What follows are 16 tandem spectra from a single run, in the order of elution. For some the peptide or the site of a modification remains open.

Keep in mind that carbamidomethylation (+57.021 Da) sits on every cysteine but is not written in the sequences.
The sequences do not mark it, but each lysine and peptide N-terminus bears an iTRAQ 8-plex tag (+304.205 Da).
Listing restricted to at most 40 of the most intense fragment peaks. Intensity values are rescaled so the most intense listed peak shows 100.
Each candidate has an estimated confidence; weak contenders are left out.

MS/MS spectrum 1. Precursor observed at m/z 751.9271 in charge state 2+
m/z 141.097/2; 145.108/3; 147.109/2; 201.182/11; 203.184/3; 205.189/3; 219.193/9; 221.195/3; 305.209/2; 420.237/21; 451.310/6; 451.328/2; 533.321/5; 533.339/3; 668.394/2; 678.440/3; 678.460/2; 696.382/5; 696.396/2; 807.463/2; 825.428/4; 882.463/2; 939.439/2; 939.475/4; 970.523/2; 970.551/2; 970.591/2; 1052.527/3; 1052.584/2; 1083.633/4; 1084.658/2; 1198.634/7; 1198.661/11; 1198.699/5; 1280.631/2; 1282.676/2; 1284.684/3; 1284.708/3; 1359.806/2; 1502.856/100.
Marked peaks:
ion	m/z
y1+ +K	451.310
y4+ +GGI	678.440
y6+ +YE	970.551
y7+ +L	1083.633
b1+ +D	420.237
b2+ +L	533.321
b3+ +Y	696.382
b4+ +E	825.428
b5+ +G	882.463
b6+ +G	939.475
a3+	668.394
p+	1502.856
intact tag	305.209
Peptide call: DLYEGGIK - 99%
Formula: C54[13C]14H111N15[15N]2O20; Precursor error: -13.6 ppm; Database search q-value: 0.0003; Measured neutral mass: 1501.840 Da; Residues the ladder does not order: none

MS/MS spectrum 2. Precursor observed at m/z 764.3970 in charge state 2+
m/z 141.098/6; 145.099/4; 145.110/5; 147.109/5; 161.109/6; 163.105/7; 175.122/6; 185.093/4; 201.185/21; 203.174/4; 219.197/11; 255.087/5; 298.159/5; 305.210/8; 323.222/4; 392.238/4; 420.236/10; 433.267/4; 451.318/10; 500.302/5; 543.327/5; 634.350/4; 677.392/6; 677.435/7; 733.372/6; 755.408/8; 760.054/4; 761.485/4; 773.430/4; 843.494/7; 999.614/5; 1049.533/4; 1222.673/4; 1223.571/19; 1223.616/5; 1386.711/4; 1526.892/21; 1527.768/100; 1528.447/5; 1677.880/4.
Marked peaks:
ion	m/z
y1+ +R	175.122
y5+	543.327
y7+ +TE	773.430
y9+ +FE	1049.533
b1+ +S	392.238
p-H2O++	755.408
Peptide call: SSFETESPLAR - 90%
Formula: C59[13C]7H106N17[15N]O23; Precursor error: -5.8 ppm; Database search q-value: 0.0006; Measured neutral mass: 1526.779 Da; Residues the ladder does not order: F3-E4, T5-E6, S7-A10

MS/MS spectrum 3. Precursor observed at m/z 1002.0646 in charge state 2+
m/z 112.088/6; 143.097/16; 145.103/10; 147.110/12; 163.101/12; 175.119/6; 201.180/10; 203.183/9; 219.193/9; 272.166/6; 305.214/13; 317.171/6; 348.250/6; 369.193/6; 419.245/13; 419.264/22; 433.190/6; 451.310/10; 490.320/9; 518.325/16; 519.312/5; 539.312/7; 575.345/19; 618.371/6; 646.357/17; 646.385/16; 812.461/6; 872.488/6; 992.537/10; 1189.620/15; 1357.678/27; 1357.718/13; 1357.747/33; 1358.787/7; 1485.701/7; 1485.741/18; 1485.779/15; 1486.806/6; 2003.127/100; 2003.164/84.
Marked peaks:
ion	m/z
y1+ +R	175.119
y10+	1189.620
y12+ +PA	1357.718
y14+ +GA	1485.779
b2+ +NV	518.325
b3+ +G	575.345
b4+ +A	646.385
y3-NH3+	369.193
imm(R-NH3)	112.088
intact tag	305.214
Peptide call: NVGAPATYIAQVQNPR - 90%
Formula: C81[13C]7H143N26[15N]O26; Precursor error: +12.2 ppm; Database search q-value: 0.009; Measured neutral mass: 2002.115 Da; Residues the ladder does not order: N1-V2, P5-A6, T7-P15

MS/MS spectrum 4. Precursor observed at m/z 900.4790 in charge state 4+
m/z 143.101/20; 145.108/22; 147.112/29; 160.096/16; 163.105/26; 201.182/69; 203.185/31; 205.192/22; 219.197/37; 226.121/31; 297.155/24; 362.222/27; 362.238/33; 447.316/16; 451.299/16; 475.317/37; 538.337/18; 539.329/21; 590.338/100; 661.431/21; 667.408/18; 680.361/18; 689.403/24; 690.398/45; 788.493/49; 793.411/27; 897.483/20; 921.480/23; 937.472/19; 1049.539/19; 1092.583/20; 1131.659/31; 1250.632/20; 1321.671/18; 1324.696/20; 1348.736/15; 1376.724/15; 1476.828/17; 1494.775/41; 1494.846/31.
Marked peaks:
ion	m/z
y11+	1092.583
y13+ +SA	1250.632
y14+ +A	1321.671
b4+	680.361
b6+ +IQ	921.480
b7+ +Q	1049.539
b10+ +QAQ	1376.724
Peptide call: SSSNIQQQAQPQALQPGLPASAGVNTSSATLSR - 60%; alternatively other - 40%
Measured neutral mass: 3597.887 Da

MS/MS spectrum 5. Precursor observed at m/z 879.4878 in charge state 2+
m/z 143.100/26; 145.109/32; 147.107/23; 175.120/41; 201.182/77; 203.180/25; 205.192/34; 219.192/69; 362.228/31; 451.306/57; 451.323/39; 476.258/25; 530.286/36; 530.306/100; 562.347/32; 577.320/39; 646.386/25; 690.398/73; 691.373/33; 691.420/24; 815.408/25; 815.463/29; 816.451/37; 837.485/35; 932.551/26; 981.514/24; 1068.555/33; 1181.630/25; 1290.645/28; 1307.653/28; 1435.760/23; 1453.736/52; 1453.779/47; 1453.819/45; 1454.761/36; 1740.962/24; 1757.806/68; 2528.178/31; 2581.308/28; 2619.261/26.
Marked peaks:
ion	m/z
y1+ +K	451.323
y6+	1068.555
y7+ +L	1181.630
b1+ +G	362.228
b3+ +NT	577.320
b4+ +L	690.398
b5+ +F	837.485
b7+ +SG	981.514
b9+ +YY	1307.653
y4-H2O+	816.451
b9-NH3+	1290.645
Peptide call: GNTLFSGYYK - 99%
Formula: C68[13C]14H124N18[15N]2O22; Precursor error: +0.1 ppm; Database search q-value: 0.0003; Measured neutral mass: 1756.961 Da; Residues the ladder does not order: N2-T3, S6-G7

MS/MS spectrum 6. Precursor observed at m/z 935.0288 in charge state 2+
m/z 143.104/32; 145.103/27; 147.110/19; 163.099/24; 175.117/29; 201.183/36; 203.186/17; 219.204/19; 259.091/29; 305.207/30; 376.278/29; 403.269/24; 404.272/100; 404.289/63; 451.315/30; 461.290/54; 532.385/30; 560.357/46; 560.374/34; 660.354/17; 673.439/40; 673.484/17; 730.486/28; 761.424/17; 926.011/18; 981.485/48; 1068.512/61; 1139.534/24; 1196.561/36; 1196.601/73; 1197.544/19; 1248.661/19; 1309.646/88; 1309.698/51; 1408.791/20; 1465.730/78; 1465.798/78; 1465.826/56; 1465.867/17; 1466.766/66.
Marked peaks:
ion	m/z
y1+ +R	175.117
y6+	660.354
y7+ +T	761.424
y9+ +GY	981.485
y10+ +S	1068.512
y12+ +GA	1196.601
y13+ +L	1309.698
y15+ +GV	1465.798
b1+ +V	404.289
b3+ +GV	560.374
b5+ +LG	730.486
a3+	532.385
p-H2O++	926.011
Peptide call: VGVLGASGYTGSEVLR - 99%
Formula: C75[13C]7H137N22[15N]O26; Precursor error: +6.4 ppm; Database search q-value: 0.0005; Measured neutral mass: 1868.043 Da; Residues the ladder does not order: G2-V3, G8-Y9, G11-L15

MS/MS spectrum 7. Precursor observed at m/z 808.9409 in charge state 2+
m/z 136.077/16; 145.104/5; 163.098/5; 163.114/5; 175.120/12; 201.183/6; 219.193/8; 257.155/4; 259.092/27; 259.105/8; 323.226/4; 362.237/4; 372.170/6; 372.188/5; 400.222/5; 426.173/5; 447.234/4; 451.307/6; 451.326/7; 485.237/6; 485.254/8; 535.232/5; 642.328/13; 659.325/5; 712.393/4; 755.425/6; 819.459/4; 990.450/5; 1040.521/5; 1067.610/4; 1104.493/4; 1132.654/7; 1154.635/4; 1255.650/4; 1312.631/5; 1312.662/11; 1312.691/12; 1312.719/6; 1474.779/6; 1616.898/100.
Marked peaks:
ion	m/z
y1+ +R	175.120
y3+ +FY	485.254
y10+	1154.635
b1+ +G	362.237
b9+	1132.654
p+	1616.898
imm(Y)	136.077
Peptide call: GTGSLVVVDFYR - 90%
Formula: C67[13C]7H117N18[15N]O21; Precursor error: -12.6 ppm; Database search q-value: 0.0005; Measured neutral mass: 1615.867 Da; Residues the ladder does not order: G3-D9, F10-Y11

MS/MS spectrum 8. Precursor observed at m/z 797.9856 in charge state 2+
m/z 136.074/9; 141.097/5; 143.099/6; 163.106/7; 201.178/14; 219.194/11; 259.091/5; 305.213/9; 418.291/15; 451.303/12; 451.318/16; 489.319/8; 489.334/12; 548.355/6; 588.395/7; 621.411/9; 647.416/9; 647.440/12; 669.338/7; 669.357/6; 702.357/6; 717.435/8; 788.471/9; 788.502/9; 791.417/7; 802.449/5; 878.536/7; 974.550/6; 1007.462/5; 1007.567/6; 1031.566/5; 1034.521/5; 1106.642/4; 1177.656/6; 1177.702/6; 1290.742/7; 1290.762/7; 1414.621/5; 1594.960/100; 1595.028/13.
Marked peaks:
ion	m/z
y1+ +K	451.318
y3+ +GL	621.411
y5+ +AW	878.536
y6+ +E	1007.567
y7+ +V	1106.642
y8+ +A	1177.656
b1+ +L	418.291
b2+ +A	489.334
b3+ +V	588.395
b4+ +E	717.435
b5+ +A	788.471
b6+ +W	974.550
b7+ +G	1031.566
p+	1594.960
Peptide call: LAVEAWGLK - 99%
Formula: C61[13C]14H123N17[15N]2O18; Precursor error: -8.6 ppm; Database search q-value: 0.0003; Measured neutral mass: 1593.957 Da; Residues the ladder does not order: none

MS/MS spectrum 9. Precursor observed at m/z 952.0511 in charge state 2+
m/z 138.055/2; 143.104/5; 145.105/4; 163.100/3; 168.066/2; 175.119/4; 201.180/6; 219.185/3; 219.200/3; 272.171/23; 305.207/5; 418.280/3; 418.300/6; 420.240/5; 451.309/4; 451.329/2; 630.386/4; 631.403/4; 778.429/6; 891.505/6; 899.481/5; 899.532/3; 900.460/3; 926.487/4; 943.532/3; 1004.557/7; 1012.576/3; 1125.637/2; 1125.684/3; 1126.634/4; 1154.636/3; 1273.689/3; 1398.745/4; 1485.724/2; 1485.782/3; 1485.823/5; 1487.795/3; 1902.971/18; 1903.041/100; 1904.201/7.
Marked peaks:
ion	m/z
y1+ +R	175.119
y6+	630.386
y9+ +PGD	899.481
y10+ +L	1012.576
y11+ +L	1125.684
y14+ +GTD	1398.745
y15+ +S	1485.782
b1+ +L	418.300
b5+	778.429
b6+ +L	891.505
b10+	1273.689
p-NH3++	943.532
Peptide call: LSGTDLLPGDVVSIGR - 90%
Formula: C76[13C]7H143N22[15N]O27; Precursor error: +7.7 ppm; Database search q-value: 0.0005; Measured neutral mass: 1902.088 Da; Residues the ladder does not order: G3-D5, P8-D10, V11-G15

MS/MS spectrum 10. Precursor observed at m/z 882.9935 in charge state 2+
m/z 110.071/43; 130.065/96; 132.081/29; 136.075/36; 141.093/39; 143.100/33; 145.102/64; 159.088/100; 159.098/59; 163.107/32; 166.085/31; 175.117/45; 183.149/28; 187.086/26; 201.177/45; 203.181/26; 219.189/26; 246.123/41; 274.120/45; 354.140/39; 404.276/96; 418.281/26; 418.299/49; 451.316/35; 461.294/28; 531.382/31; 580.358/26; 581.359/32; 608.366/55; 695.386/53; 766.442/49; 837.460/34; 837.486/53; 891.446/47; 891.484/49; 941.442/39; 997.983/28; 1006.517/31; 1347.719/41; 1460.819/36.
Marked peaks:
ion	m/z
y1+ +R	175.117
y8+	891.484
y9+ +D	1006.517
y12+ +LLD	1347.719
b1+ +I	418.299
b2+ +L	531.382
Peptide call: ILLDDGTSNILMR - 90%
Formula: C69[13C]7H133N20[15N]O24S; Precursor error: -1.9 ppm; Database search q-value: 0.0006; Measured neutral mass: 1763.972 Da; Residues the ladder does not order: L3-D4, G6-M12

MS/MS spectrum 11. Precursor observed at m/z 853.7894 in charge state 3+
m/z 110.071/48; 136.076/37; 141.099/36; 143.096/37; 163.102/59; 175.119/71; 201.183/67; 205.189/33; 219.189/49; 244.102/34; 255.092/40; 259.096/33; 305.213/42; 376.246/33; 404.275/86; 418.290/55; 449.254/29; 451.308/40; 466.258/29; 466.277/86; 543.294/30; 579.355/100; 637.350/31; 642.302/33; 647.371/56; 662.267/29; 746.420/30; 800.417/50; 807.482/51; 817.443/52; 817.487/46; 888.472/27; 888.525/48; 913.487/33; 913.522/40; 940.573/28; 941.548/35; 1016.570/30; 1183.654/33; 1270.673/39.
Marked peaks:
ion	m/z
y1+ +R	175.119
y4+ +PPP	466.277
y5+ +I	579.355
y7+ +ID	807.482
y11+	1183.654
y12+ +S	1270.673
b1+ +V	404.275
b4+ +GEG	647.371
b5+ +V	746.420
b6+ +A	817.487
b7+ +A	888.525
b8+ +Q	1016.570
y4-NH3+	449.254
intact tag	305.213
Peptide call: VGEGVAAQCISGFTAIDIPPPR - 99%
Formula: C106[13C]7H183N30[15N]O34S; Precursor error: -0.2 ppm; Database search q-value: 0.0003; Measured neutral mass: 2558.346 Da; Residues the ladder does not order: G2-G4, C9-I10, G12-A15, I16-D17

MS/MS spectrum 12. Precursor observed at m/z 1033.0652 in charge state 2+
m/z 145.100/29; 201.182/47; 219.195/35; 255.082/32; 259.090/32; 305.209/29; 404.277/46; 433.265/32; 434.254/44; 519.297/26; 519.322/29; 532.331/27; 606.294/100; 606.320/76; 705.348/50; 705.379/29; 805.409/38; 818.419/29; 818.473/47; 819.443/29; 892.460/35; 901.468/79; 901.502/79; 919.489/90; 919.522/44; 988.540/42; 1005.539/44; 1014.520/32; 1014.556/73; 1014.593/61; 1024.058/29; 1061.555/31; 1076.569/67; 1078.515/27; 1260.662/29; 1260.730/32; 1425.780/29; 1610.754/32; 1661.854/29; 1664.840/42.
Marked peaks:
ion	m/z
y8+	892.460
y9+ +I	1005.539
y10+ +A	1076.569
y12+ +AL	1260.730
y16+	1661.854
b1+ +V	404.277
b5+	805.409
y9-NH3+	988.540
p-H2O++	1024.058
intact tag	305.209
Peptide call: VDGNDALAIYNAVQAAR - 90%
Formula: C82[13C]7H145N26[15N]O29; Precursor error: +12.2 ppm; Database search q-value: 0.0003; Measured neutral mass: 2064.116 Da; Residues the ladder does not order: D2-D5, A6-L7, Y10-R17

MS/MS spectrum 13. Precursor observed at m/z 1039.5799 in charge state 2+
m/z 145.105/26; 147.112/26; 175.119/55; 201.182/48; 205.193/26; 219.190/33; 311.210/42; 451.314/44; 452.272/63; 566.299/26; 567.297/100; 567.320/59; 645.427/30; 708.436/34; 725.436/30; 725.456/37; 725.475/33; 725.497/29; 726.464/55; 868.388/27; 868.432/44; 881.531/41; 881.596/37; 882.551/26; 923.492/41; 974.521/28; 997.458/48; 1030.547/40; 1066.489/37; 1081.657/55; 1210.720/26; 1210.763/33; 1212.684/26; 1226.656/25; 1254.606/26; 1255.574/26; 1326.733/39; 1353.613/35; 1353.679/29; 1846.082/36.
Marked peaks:
ion	m/z
y1+ +R	175.119
y7+	725.475
y11+	1081.657
y12+ +E	1210.720
b1+ +F	452.272
b2+ +D	567.297
b4+ +WD	868.432
b5+ +E	997.458
b8+ +SIG	1254.606
b9+ +V	1353.679
y7-NH3+	708.436
b6-H2O+	1066.489
p-H2O++	1030.547
Peptide call: FDWDESIGVPGAIIVR - 90%
Formula: C89[13C]7H148N23[15N]O27; Precursor error: +14.5 ppm; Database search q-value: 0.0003; Measured neutral mass: 2077.145 Da; Residues the ladder does not order: W3-D4, S6-G8, P10-V15

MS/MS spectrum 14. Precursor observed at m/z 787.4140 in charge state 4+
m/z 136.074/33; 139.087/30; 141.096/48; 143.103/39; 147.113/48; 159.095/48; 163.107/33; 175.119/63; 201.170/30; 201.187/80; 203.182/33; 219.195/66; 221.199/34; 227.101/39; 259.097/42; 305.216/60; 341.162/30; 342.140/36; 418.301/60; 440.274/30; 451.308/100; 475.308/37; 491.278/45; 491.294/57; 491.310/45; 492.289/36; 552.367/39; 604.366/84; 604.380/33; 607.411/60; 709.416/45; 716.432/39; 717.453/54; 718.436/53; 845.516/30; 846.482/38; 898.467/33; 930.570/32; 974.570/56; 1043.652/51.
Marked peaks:
ion	m/z
y1+ +R	175.119
y2+ +K	607.411
y13++	898.467
b1+ +W	491.294
b2+ +L	604.380
b3+ +L	717.453
b4+ +Q	845.516
b5+ +E	974.570
Peptide call: WLLQETFEPENLGTDSFLDKR - 90%
Formula: C129[13C]14H220N34[15N]2O43; Precursor error: -8.8 ppm; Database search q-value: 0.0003; Measured neutral mass: 3145.627 Da; Residues the ladder does not order: T6-E8, P9-D19

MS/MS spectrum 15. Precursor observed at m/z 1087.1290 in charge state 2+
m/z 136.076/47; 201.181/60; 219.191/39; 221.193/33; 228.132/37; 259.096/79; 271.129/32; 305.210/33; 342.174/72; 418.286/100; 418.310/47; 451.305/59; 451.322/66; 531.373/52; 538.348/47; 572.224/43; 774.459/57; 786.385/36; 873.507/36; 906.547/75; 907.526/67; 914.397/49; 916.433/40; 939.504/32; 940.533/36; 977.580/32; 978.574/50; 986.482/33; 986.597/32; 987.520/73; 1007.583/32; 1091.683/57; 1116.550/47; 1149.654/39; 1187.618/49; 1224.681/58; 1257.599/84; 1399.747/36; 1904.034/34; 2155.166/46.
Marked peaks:
ion	m/z
y11+	987.520
y12+ +E	1116.550
y13+ +A	1187.618
y15+ +VL	1399.747
b1+ +L	418.286
b2+ +I	531.373
b4+ +NE	774.459
b6+ +VL	986.597
intact tag	305.210
Peptide call: LINEVLAEAEAGGSGIVAR - 90%
Formula: C87[13C]7H161N26[15N]O31; Precursor error: +17.4 ppm; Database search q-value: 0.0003; Measured neutral mass: 2172.243 Da; Residues the ladder does not order: N3-E4, V5-L6, A9-R19

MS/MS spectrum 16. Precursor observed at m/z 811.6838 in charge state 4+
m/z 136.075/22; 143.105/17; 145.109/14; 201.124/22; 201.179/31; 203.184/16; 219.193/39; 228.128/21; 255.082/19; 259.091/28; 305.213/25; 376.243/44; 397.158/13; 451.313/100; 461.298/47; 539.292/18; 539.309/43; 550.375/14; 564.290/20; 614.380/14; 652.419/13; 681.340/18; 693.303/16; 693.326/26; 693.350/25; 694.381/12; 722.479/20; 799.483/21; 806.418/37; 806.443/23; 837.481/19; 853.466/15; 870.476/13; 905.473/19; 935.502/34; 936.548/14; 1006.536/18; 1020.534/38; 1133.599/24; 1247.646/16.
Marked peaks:
ion	m/z
y1+ +K	451.313
y4+ +ATV	722.479
y6+ +VD	936.548
b3+ +SGD	564.290
b4+ +E	693.326
b5+ +I	806.418
b6+ +V	905.473
b7+ +D	1020.534
b8+ +I	1133.599
b9+ +N	1247.646
imm(Y)	136.075
intact tag	305.213
Peptide call: SGDEIVDINNLEEYISLVVDATVK - 90%
Formula: C129[13C]14H235N33[15N]2O49; Precursor error: -9.9 ppm; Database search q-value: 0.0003; Measured neutral mass: 3242.706 Da; Residues the ladder does not order: S1-D3, N10-V18, V19-D20, A21-V23

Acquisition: The sample comes from Arachis hypogaea. Sample details: run type: fraction series; material: shell; extract: high-pH reversed-phase peptide fraction; itraq channels: mixed treatment conditions. The proteins were cleaved with trypsin. Instrument used: TripleTOF 5600.